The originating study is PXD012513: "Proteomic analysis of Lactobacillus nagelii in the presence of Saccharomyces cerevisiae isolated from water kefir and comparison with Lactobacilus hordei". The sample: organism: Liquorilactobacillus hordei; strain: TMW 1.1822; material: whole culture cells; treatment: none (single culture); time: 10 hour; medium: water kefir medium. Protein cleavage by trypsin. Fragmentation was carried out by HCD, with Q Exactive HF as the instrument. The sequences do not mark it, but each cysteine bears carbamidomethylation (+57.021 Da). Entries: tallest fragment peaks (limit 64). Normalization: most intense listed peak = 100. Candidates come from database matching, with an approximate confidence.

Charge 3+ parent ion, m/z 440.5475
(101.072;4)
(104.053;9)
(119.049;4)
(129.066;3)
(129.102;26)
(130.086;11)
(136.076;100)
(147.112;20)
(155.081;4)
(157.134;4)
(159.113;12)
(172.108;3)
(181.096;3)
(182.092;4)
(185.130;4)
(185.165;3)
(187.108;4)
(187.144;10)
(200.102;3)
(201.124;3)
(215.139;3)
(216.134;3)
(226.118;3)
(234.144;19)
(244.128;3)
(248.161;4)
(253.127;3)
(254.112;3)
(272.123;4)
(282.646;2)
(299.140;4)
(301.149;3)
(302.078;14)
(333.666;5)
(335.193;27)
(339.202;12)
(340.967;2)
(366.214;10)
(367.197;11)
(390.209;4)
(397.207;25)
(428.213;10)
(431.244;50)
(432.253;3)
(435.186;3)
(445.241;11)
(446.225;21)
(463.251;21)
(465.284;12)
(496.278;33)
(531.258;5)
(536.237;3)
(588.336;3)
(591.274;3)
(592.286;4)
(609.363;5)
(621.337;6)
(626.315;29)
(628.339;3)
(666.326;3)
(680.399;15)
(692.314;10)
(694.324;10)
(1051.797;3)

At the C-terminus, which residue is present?
Residue: lysine (K).

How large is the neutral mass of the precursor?
Taking the proton mass 1.00728 off the m/z and then multiplying by 3 gives 1318.621 Da.

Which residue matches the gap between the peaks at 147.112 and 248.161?
Gap 101.049: threonine (T), residue mass 101.048.

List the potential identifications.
{"MKDVGYYQSTK": 0.99}

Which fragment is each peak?
immonium Q: 101.072
immonium M: 104.053
y1-H2O: 129.102
y1-NH3: 130.086
immonium Y: 136.076
y1: 147.112
KD-CO internal: 216.134
KD internal: 244.128
y2: 248.161
DVG internal: 272.123
y3: 335.193
DVGY internal: 435.186
y4-H2O: 445.241
y4-NH3: 446.225
y4: 463.251
b5: 531.258
y5: 626.315
a6: 666.326
b6: 694.324

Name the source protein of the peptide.
DNA-directed RNA polymerase subunit beta' (rpoC, A0A3Q8CS41, Liquorilactobacillus hordei), residues 645 to 655.

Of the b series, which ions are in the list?
b5 and b6.